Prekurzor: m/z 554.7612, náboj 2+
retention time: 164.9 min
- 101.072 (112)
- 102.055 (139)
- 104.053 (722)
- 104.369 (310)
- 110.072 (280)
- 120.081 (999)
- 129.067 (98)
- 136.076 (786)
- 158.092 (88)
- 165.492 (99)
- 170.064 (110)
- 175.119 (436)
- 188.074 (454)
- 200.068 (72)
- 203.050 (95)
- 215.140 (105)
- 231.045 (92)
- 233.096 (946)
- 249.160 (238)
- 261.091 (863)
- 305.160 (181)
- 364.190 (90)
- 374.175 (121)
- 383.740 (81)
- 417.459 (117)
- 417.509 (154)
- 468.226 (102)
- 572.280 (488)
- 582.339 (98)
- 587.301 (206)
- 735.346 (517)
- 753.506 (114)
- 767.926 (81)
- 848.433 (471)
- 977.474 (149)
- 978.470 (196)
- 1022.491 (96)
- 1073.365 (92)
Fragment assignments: immonium F at 120.081; a2 at 233.096; b2 at 261.091; immonium Y at 136.076; immonium M at 104.053; y5 at 735.346; y4 at 572.280; y6 at 848.433; y1 at 175.119; y2-NH3 at 305.160; y7 at 977.474; immonium E at 102.055; b3 at 374.175; y3-NH3 at 468.226; int LYS at 364.190; y1-NH3 at 158.092
What it could be: {"MELYSYFR": 0.99}
Elemental formula: C52H73N11O14S | Precursor error: +1.7 ppm | Intensity explained: 68% | Backbone bonds with an ion: 5 of 7 | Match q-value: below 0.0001 | Precursor neutral mass: 1107.508 Da | Stretches of unproven order: S5-F7

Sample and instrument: Source organism: Bordetella bronchiseptica. French press lysis; ultracentrifugation into soluble and insoluble fractions; short SDS-PAGE stacking, one gel slice per sample, in-gel trypsin digestion; nanoLC C18 500 mm, 170 min gradient; Q Exactive HCD top-15 DDA. Recorded for this sample: material: cells; medium: Stainer-Scholte medium. The proteins had been digested by trypsin. Instrument used: Q Exactive.